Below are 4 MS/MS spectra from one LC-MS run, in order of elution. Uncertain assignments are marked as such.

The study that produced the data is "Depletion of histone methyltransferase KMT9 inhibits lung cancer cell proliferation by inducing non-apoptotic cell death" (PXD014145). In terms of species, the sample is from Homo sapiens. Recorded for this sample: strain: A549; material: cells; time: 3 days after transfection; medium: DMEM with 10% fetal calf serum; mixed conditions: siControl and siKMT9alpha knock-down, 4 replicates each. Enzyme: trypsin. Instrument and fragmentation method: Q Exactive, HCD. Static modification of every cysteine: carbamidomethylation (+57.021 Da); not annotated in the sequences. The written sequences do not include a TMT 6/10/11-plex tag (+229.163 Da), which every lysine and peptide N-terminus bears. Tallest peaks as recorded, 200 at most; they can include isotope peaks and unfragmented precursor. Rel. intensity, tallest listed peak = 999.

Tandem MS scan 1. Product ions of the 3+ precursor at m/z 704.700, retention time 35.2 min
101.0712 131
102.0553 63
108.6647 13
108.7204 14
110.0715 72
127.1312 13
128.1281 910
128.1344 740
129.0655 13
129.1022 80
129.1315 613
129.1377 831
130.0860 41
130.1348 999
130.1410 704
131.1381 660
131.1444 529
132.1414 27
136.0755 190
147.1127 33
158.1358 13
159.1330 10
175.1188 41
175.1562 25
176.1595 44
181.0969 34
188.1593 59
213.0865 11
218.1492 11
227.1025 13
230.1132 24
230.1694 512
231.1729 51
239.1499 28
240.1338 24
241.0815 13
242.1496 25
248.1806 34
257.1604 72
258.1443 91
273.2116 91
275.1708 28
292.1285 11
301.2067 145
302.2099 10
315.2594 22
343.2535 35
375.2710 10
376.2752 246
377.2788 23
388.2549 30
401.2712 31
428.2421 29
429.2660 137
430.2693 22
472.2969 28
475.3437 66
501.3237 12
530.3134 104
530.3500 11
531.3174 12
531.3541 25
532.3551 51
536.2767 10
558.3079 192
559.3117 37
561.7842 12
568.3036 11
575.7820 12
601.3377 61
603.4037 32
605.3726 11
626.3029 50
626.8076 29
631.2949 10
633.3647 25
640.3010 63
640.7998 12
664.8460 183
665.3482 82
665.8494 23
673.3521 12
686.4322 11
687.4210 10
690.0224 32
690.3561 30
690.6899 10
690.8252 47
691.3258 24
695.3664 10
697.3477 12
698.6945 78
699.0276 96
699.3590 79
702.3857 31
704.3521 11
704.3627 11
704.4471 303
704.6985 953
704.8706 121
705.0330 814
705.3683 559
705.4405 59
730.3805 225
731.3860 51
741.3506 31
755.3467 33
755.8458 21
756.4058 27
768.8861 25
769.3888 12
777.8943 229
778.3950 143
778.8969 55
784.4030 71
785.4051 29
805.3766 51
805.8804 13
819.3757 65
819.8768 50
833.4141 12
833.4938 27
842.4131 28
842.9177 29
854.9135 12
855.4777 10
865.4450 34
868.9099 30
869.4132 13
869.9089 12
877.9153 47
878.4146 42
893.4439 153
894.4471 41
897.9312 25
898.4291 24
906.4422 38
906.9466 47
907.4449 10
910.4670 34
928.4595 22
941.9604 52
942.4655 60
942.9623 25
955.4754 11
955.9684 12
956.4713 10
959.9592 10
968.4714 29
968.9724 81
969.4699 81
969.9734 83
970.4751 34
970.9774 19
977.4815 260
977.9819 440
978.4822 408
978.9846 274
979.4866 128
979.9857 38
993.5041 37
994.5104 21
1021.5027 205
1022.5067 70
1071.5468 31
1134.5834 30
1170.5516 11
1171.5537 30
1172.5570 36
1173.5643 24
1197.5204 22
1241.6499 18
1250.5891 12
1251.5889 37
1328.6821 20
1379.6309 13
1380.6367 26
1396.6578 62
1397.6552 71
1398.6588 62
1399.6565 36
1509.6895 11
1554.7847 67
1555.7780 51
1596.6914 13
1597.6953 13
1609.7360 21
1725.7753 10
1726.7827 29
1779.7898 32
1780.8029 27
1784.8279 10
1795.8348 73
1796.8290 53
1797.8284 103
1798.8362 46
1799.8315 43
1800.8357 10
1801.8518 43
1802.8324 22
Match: AQEPESGLSEETQVK with a sodium ion in place of a proton (+21.982 Da); the site is not settled
Confidence in the match: 0.90
Alternatives: -
Assignments: 101.0712 is imm Q, 102.0553 is imm E, 127.1312 is reporter, 128.1281 is reporter, 128.1344 is reporter, 129.1315 is reporter, 129.1377 is reporter, 130.1348 is reporter, 130.1410 is reporter, 131.1381 is reporter, 131.1444 is reporter, 132.1414 is reporter 13C, 230.1694 is whole tag, 231.1729 is whole tag 13C, 240.1338 is internal SGL-H2O, 258.1443 is internal SGL, 273.2116 is a1, 301.2067 is b1, 302.2099 is b1 13C, 376.2752 is y1, 377.2788 is y1 13C, 401.2712 is a2, 428.2421 is y5++, 429.2660 is b2, 430.2693 is b2 13C, 475.3437 is y2, 530.3134 is a3, 531.3174 is a3 13C, 536.2767 is y7++, 558.3079 is b3, 559.3117 is b3 13C, 603.4037 is y3, 664.8460 is y10++, 665.3482 is y10++ 13C, 665.8494 is y10++ 13C2, 686.4322 is y4-H2O, 687.4210 is y4-NH3, 698.6945 is parent-H2O+++, 699.0276 is parent-H2O+++ 13C, 699.3590 is parent-H2O+++ 13C2, 704.6985 is parent+++, 705.0330 is parent+++ 13C, 705.3683 is parent+++ 13C2, 756.4058 is a5, 768.8861 is y12-H2O++, 769.3888 is y12-H2O++ 13C, 777.8943 is y12++, 778.3950 is y12++ 13C, 778.8969 is y12++ 13C2, 784.4030 is b5, 785.4051 is b5 13C, 833.4141 is y13-H2O++, 842.4131 is y13++, 842.9177 is y13++ 13C, 855.4777 is y5, 897.9312 is y14-NH3++, 898.4291 is y14-NH3++ 13C, 906.4422 is y14++, 906.9466 is y14++ 13C, 907.4449 is y14++ 13C2, 928.4595 is b7, 1071.5468 is y7, 1241.6499 is y9, 1328.6821 is y10, 1509.6895 is b12, 1554.7847 is y12, 1555.7780 is y12 13C

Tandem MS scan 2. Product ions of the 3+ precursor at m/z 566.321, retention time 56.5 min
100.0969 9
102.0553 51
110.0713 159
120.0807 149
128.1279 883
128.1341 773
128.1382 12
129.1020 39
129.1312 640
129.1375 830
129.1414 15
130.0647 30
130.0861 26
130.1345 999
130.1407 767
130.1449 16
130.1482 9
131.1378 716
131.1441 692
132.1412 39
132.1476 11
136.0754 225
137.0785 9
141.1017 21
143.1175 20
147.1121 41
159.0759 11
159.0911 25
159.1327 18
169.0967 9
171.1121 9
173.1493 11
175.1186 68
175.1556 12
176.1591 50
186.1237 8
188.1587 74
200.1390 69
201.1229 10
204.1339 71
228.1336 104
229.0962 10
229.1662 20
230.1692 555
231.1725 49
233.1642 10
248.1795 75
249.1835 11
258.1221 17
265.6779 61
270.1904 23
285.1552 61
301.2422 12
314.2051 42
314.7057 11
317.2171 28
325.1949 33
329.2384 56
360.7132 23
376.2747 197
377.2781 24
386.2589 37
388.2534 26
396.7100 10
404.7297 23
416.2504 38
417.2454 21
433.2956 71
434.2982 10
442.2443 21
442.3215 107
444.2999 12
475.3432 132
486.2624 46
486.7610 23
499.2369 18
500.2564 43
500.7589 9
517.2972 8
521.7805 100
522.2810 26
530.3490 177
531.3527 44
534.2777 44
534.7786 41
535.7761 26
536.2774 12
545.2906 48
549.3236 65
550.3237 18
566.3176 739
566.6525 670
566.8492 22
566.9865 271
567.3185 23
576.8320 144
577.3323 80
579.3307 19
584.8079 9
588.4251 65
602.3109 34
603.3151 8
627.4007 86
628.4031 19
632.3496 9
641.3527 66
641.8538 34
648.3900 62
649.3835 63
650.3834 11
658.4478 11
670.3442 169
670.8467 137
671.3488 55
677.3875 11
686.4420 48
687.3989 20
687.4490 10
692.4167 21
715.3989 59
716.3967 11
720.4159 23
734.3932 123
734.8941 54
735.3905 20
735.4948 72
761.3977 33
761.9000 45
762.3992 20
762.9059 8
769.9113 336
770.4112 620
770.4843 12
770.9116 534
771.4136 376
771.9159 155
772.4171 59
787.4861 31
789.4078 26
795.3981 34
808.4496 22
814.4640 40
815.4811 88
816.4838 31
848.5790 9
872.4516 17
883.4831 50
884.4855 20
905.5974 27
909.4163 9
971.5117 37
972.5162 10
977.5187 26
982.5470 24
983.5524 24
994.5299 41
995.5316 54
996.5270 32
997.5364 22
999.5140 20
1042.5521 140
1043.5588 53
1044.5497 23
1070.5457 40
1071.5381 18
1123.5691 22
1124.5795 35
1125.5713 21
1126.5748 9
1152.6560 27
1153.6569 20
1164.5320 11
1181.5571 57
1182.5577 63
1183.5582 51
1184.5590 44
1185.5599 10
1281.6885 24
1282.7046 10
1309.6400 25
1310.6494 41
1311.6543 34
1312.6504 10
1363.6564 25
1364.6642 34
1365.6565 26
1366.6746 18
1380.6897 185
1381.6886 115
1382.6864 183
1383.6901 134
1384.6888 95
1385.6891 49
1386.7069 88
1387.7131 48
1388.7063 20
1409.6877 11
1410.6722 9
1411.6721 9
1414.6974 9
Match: no peptide assigned

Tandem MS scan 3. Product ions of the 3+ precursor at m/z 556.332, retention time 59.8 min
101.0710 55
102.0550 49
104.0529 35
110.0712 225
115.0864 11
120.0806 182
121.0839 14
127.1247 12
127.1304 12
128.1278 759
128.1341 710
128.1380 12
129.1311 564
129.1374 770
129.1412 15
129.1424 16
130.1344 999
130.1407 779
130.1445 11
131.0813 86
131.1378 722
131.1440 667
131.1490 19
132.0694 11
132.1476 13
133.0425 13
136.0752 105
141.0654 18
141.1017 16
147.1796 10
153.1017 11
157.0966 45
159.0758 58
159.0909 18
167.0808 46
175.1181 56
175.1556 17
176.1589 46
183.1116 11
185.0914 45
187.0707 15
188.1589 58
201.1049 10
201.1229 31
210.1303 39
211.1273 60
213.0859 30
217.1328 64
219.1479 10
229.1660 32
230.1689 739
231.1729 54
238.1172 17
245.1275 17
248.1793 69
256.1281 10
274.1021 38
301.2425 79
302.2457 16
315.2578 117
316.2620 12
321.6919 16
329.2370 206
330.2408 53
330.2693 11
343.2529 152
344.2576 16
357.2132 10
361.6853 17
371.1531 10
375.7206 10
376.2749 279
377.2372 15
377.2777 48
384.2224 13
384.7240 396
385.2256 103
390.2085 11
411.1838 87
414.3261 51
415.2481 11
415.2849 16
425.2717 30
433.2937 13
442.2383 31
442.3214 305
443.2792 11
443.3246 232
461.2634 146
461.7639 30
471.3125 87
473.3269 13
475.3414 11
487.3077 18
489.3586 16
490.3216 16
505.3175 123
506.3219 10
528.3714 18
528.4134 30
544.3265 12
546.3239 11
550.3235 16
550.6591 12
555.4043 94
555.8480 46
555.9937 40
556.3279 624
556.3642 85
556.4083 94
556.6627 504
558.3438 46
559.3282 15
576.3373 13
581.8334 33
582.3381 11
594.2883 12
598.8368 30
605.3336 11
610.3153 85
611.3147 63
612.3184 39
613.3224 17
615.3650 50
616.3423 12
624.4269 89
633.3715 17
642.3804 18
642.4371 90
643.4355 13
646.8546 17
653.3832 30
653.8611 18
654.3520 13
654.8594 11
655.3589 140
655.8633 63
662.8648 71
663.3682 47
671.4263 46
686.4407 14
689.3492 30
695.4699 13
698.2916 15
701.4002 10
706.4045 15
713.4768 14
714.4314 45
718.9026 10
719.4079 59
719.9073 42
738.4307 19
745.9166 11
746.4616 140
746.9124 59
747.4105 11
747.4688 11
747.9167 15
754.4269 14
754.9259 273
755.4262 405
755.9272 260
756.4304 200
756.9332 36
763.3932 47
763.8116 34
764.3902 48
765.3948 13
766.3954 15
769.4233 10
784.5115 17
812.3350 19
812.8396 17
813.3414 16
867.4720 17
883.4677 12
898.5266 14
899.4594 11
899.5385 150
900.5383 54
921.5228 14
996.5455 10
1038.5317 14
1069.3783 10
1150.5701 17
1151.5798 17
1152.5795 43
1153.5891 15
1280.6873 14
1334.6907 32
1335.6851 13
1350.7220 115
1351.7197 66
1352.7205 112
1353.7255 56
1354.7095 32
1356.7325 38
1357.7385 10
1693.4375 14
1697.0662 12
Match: IQSLLDIQEK with a sodium ion in place of a proton (+21.982 Da) (unlocalised)
Confidence in the match: 0.90
Alternatives: -
Assignments: 101.0710 is imm Q, 102.0550 is imm E, 127.1247 is reporter, 127.1304 is reporter, 128.1278 is reporter, 128.1341 is reporter, 128.1380 is reporter, 129.1311 is reporter, 129.1374 is reporter, 129.1412 is reporter, 129.1424 is reporter, 130.1344 is reporter, 130.1407 is reporter, 130.1445 is reporter, 131.1378 is reporter, 131.1440 is reporter, 131.1490 is reporter, 132.1476 is reporter 13C, 230.1689 is whole tag, 231.1729 is whole tag 13C, 315.2578 is a1, 316.2620 is a1 13C, 343.2529 is b1, 344.2576 is b1 13C, 376.2749 is y1, 377.2777 is y1 13C, 442.2383 is y5++, 471.3125 is b2, 487.3077 is y2-H2O, 505.3175 is y2, 506.3219 is y2 13C, 550.3235 is parent-H2O+++, 550.6591 is parent-H2O+++ 13C, 556.3279 is parent+++, 556.6627 is parent+++ 13C, 558.3438 is b3, 598.8368 is y8++, 615.3650 is y3-H2O, 616.3423 is y3-NH3, 633.3715 is y3, 643.4355 is a4, 653.8611 is y9-H2O++, 654.3520 is y9-NH3++, 654.8594 is y9-NH3++ 13C, 662.8648 is y9++, 663.3682 is y9++ 13C, 671.4263 is b4, 746.4616 is y4, 747.4688 is y4 13C, 784.5115 is b5, 883.4677 is y5, 921.5228 is b6, 996.5455 is y6

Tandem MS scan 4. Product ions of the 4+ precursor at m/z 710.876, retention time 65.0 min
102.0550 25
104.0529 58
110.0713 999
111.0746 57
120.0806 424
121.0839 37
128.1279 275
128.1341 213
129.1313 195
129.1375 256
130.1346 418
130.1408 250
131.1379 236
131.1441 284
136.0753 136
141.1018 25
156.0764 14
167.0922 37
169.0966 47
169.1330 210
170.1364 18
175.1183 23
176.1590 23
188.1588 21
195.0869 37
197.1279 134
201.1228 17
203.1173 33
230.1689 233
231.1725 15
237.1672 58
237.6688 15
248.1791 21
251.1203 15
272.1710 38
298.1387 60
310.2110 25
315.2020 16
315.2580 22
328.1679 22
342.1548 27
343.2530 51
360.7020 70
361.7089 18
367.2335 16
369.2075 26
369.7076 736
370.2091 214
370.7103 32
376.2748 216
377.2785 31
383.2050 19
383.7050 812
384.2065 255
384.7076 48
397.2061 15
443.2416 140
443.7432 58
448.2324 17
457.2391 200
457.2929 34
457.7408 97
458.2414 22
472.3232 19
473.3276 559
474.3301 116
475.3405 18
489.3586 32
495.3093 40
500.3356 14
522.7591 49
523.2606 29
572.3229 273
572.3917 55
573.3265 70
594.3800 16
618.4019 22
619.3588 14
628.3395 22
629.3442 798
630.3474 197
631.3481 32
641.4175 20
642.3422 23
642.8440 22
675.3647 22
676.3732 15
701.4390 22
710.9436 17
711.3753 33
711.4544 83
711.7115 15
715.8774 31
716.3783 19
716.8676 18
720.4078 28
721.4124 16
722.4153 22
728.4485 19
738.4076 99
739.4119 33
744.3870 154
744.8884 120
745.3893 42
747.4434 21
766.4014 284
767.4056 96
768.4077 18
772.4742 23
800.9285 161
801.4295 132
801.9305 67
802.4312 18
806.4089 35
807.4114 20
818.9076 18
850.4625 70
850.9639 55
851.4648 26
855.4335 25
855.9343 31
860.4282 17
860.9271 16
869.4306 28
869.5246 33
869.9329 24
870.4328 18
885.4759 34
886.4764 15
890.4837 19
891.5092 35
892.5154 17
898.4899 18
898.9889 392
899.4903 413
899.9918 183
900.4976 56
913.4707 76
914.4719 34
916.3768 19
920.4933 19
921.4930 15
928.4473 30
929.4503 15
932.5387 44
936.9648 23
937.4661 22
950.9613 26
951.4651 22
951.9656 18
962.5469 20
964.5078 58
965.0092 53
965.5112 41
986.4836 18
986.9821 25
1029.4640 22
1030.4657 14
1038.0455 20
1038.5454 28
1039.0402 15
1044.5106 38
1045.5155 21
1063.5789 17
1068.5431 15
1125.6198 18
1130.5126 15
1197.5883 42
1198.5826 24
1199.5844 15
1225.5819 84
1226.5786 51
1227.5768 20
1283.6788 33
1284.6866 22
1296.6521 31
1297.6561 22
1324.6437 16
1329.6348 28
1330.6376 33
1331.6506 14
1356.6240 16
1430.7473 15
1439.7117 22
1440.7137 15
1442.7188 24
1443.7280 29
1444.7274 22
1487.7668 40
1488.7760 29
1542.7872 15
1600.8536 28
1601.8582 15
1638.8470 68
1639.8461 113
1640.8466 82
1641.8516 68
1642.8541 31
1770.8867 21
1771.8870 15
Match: no confident match